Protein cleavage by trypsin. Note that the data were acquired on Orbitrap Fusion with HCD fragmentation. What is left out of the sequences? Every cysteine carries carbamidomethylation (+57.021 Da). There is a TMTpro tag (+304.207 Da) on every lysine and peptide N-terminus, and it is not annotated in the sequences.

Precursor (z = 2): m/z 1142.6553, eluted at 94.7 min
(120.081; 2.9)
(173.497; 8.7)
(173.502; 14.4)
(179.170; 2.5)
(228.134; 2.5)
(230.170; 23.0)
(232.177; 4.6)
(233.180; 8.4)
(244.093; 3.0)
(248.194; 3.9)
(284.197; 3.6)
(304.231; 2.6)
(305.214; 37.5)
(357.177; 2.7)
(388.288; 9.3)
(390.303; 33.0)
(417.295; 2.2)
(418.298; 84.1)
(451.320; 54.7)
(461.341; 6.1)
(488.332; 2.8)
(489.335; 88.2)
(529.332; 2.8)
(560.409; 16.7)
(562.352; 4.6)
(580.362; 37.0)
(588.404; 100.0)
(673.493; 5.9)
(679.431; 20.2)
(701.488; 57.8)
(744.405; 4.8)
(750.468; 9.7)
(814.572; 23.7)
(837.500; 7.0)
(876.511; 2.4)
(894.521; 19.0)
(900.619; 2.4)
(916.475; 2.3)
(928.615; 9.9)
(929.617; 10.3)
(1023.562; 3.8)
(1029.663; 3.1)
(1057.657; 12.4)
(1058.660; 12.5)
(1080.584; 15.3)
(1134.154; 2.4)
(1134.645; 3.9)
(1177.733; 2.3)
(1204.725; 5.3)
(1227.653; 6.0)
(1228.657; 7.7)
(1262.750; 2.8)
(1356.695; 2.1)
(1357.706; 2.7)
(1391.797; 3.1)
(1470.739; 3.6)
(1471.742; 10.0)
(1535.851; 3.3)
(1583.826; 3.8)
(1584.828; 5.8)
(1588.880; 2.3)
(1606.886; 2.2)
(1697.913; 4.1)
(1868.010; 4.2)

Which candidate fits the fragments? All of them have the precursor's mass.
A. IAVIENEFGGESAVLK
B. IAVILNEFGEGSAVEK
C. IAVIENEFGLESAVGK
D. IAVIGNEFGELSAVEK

IAVILNEFGEGSAVEK, listed as B.

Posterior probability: 0.99
Peak assignments: 120.081 imm(F) | 228.134 internal LN | 244.093 internal NE | 284.197 internal AVI | 305.214 tag ion | 357.177 internal LNE | 390.303 a_1 | 418.298 b_1 | 451.320 y_1 | 461.341 a_2 | 489.335 b_2 | 560.409 a_3 | 562.352 y_2-H2O | 580.362 y_2 | 588.404 b_3 | 673.493 a_4 | 679.431 y_3 | 701.488 b_4 | 750.468 y_4 | 814.572 b_5 | 837.500 y_5 | 876.511 y_6-H2O | 894.521 y_6 | 900.619 a_6 | 928.615 b_6 | 929.617 b_6 13C | 1023.562 y_7 | 1029.663 a_7 | 1057.657 b_7 | 1058.660 b_7 13C | 1080.584 y_8 | 1204.725 b_8 | 1227.653 y_9 | 1228.657 y_9 13C | 1356.695 y_10 | 1357.706 y_10 13C | 1470.739 y_11 | 1583.826 y_12 | 1584.828 y_12 13C